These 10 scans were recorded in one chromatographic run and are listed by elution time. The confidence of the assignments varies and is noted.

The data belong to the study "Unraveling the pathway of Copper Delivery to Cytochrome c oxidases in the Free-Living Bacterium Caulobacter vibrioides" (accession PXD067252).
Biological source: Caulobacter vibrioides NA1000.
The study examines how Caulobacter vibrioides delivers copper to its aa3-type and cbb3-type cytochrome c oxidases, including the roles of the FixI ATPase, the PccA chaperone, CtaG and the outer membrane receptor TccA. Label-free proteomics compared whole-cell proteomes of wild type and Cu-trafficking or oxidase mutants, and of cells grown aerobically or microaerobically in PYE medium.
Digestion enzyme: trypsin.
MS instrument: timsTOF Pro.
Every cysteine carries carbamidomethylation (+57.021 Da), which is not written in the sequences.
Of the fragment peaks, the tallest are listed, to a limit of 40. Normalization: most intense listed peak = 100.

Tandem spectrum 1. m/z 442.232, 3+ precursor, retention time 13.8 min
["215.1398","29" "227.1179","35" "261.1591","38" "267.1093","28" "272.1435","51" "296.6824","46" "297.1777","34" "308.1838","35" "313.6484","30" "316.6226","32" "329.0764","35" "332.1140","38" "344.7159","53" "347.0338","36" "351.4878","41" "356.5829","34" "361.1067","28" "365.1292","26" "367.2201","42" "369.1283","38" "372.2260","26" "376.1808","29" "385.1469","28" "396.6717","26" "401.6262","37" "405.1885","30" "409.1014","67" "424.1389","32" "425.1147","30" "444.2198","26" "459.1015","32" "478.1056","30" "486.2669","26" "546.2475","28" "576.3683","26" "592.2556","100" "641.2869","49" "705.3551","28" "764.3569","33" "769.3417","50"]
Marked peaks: 261.1591 y2 +NK; 376.1808 y3 +D; 592.2556 y5 +SE; 367.2201 b7(2+)
Ranked matches:
- KTHGPVLSEDNK (0.90)
Mods: none
Molecular formula: C56H93N17O20
Theoretical neutral mass: 1323.6783 Da
Bonds covered: 3 of 11

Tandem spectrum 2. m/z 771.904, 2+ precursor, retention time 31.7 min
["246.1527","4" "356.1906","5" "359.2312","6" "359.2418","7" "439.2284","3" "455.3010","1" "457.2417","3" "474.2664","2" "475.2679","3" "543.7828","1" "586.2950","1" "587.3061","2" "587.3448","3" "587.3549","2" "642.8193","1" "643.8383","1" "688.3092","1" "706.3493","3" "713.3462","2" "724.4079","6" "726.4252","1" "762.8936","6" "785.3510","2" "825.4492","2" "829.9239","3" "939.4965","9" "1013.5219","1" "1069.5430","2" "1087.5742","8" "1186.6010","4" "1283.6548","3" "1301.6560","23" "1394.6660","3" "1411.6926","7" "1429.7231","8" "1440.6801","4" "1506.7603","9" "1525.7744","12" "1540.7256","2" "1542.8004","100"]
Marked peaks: 246.1527 y2 +AR; 359.2418 y3 +I; 474.2664 y4 +D; 587.3549 y5 +L; 724.4079 y6 +H; 825.4492 y7 +T; 939.4965 y8 +N; 543.7828 y9(2+) +F; 1301.6560 y11 +NT; 1429.7231 y12 +Q; 356.1906 b3 +LQN; 457.2417 b4 +T; 1069.5430 b9; 1283.6548 y11-H2O; 642.8193 y11-NH3(2+); 1411.6926 y12-H2O; 706.3493 y12-H2O(2+); 439.2284 b4-H2O; 586.2950 b5-H2O; 762.8936 parent-H2O(2+); 1542.8004 parent
Ranked matches:
- LQNTFNTHLDIAR (0.99)
Mods: none
Molecular formula: C67H107N21O21
Theoretical neutral mass: 1541.7950 Da
Bonds covered: 11 of 12

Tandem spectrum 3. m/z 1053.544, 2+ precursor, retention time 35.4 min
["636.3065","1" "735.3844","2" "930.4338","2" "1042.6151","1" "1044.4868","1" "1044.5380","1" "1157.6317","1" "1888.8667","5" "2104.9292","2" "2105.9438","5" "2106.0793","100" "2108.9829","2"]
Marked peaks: 1157.6317 y10; 636.3065 b7; 735.3844 b8 +V; 1044.5380 parent-H2O(2+); 2106.0793 parent
Ranked matches:
- AHDGLAAVDVDKPSDLDLVR (0.60)
- none of these (0.40)

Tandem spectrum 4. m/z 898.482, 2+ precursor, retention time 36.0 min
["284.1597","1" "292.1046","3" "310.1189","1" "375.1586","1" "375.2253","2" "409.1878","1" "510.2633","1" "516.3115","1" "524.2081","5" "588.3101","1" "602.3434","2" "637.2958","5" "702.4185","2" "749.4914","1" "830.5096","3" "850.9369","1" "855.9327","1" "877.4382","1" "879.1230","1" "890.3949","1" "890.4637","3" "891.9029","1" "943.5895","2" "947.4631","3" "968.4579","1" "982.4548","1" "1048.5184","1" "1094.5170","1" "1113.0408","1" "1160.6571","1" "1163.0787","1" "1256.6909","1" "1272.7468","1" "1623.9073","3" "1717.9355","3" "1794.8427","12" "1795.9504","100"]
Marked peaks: 516.3115 y4; 702.4185 y6 +SV; 830.5096 y7 +K; 943.5895 y8 +L; 1272.7468 y11 +LDT; 1623.9073 y14 +HVD; 310.1189 b3 +GDH; 409.1878 b4 +V; 524.2081 b5 +D; 637.2958 b6 +L; 292.1046 b3-H2O; 1795.9504 parent
Ranked matches:
- GDHVDLDTLKSVEIVR (0.99)
Mods: none
Molecular formula: C77H130N22O27
Theoretical neutral mass: 1794.9476 Da
Bonds covered: 9 of 15

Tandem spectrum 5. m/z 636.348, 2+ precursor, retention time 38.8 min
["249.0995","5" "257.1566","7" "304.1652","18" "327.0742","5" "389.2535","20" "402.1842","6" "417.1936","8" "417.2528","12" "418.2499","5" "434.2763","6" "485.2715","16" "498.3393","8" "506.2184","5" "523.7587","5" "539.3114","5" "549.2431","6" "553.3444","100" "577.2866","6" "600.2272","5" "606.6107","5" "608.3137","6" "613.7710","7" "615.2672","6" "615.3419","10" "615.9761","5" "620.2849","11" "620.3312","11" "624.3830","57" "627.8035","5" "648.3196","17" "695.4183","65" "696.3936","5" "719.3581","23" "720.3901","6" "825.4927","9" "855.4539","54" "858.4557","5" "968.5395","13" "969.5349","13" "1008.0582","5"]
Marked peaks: 553.3444 y5; 624.3830 y6 +A; 695.4183 y7 +A; 855.4539 y8 +C; 968.5395 y9 +L; 304.1652 b3 +VGF; 417.2528 b4 +L; 577.2866 b5 +C; 648.3196 b6 +A; 719.3581 b7 +A; 389.2535 a4; 969.5349 y9 isotope
Ranked matches:
- VGFLCAAPPLAR (0.90)
Mods: only the fixed ones
Molecular formula: C58H94N16O14S
Theoretical neutral mass: 1270.6856 Da
Bonds covered: 5 of 11

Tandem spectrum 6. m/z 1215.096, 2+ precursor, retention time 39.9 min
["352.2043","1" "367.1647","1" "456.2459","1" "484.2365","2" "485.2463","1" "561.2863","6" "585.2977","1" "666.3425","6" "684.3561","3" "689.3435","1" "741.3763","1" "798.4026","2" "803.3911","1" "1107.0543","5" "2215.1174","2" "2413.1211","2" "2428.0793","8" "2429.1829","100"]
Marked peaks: 561.2863 y5; 689.3435 y7 +GA; 803.3911 y8 +N; 1107.0543 y22(2+); 484.2365 b5; 684.3561 b7 +TV; 741.3763 b8 +G; 798.4026 b9 +G; 367.1647 b4-H2O; 666.3425 b7-H2O; 456.2459 a5; 2429.1829 parent
Ranked matches:
- SEPAVTVGGPFELVDQNGAPTSEK (0.90)
Mods: none
Molecular formula: C105H165N27O39
Theoretical neutral mass: 2428.1758 Da
Bonds covered: 8 of 23

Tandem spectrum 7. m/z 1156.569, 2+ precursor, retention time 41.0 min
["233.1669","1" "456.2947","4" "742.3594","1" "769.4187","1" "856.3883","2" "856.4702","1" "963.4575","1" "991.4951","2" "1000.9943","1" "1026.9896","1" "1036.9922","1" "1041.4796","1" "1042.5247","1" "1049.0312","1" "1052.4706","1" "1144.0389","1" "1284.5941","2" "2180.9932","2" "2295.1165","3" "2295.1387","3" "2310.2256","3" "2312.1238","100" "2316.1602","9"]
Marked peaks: 456.2947 y4; 769.4187 y7 +TPD; 1042.5247 y9 +CL; 856.3883 b7; 233.1669 a2; 2312.1238 parent
Ranked matches:
- FLDEVHDVSLDCLTPDPALR (0.60)
- none of these (0.40)

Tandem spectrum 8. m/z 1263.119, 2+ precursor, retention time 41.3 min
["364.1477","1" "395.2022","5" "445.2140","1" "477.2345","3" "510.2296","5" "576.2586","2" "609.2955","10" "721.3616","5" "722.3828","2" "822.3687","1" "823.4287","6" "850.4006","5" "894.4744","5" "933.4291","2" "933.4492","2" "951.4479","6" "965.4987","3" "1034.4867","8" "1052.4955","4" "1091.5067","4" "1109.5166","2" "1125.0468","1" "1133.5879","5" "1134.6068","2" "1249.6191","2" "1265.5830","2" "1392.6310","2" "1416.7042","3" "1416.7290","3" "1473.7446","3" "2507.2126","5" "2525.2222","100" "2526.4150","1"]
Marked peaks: 395.2022 y3 +GYR; 510.2296 y4 +D; 609.2955 y5 +V; 722.3828 y6 +I; 823.4287 y7 +T; 894.4744 y8 +A; 965.4987 y9 +A; 1133.5879 y11 +PA; 1416.7042 y14 +PAD; 1473.7446 y15 +G; 1125.0468 y22(2+); 477.2345 b4; 721.3616 b6 +ML; 850.4006 b7 +E; 951.4479 b8 +T; 1052.4955 b9 +T; 1109.5166 b10 +G; 1392.6310 b13 +PAD; 933.4291 b8-H2O; 1034.4867 b9-H2O; 1091.5067 b10-H2O; 2525.2222 parent; 364.1477 int. YEA; 445.2140 int. EAML
Ranked matches:
- LYEAMLETTGPADPAAATIVDGYR (0.99)
Mods: none
Molecular formula: C111H173N27O38S
Theoretical neutral mass: 2524.2156 Da
Bonds covered: 15 of 23

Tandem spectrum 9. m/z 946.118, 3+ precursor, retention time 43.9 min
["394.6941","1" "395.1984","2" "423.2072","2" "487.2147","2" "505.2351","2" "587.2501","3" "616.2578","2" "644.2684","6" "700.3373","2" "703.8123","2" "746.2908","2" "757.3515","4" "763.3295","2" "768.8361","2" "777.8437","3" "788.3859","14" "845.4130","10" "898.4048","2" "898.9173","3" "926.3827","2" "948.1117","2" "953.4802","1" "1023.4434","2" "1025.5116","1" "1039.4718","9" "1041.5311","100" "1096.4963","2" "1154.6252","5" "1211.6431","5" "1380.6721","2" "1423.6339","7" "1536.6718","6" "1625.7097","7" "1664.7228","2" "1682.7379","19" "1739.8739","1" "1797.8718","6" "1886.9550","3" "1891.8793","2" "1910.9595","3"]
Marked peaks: 505.2351 y5; 788.3859 y8 +PSV; 394.6941 y8(2+); 845.4130 y9 +G; 423.2072 y9(2+); 1041.5311 y11 +PV; 1154.6252 y12 +L; 1211.6431 y13 +G; 1797.8718 y19; 1910.9595 y20 +L; 487.2147 b5; 616.2578 b6 +E; 763.3295 b7 +F; 926.3827 b8 +Y; 1039.4718 b9 +L; 1096.4963 b10 +G; 1423.6339 b13 +PET; 1625.7097 b15 +MA; 1682.7379 b16 +G; 746.2908 b7-NH3; 1536.6718 b14-H2O; 1664.7228 b16-H2O; 587.2501 int. PETMAG
Ranked matches:
- VGNSEEFYLGPETMAGLPVGPSVDTGGR (0.90)
Mods: none
Molecular formula: C123H190N32O43S
Theoretical neutral mass: 2835.3385 Da
Bonds covered: 13 of 27

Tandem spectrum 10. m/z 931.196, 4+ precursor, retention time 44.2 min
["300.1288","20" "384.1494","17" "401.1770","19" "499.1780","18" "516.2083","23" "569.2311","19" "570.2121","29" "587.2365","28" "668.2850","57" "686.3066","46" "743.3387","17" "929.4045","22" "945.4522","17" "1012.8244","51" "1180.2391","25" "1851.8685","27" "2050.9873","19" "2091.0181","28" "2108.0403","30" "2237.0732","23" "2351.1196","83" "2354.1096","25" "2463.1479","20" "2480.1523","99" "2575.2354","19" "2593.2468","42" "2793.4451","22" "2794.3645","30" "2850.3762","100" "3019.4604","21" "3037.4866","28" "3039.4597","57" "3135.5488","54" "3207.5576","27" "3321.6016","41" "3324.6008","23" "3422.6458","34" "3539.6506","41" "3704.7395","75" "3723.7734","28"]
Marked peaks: 2050.9873 y17; 2108.0403 y18 +G; 2237.0732 y19 +E; 2480.1523 y21 +EN; 2593.2468 y22 +L; 2850.3762 y25 +GSI; 1012.8244 y26(3+) +W; 3135.5488 y27 +V; 3321.6016 y29 +DA; 3422.6458 y30 +T; 300.1288 b3 +GQN; 401.1770 b4 +T; 516.2083 b5 +D; 587.2365 b6 +A; 686.3066 b7 +V; 929.4045 b9 +WG; 2351.1196 b22; 2091.0181 y18-NH3; 2463.1479 y21-NH3; 2575.2354 y22-H2O; 3019.4604 y26-NH3; 384.1494 b4-NH3; 499.1780 b5-NH3; 569.2311 b6-H2O; 570.2121 b6-NH3
Ranked matches:
- GQNTDAVWGSILENEGSVQHLDFLSQDEKDVYK (0.90)
Mods: none
Molecular formula: C162H245N43O58
Theoretical neutral mass: 3720.7544 Da
Bonds covered: 13 of 32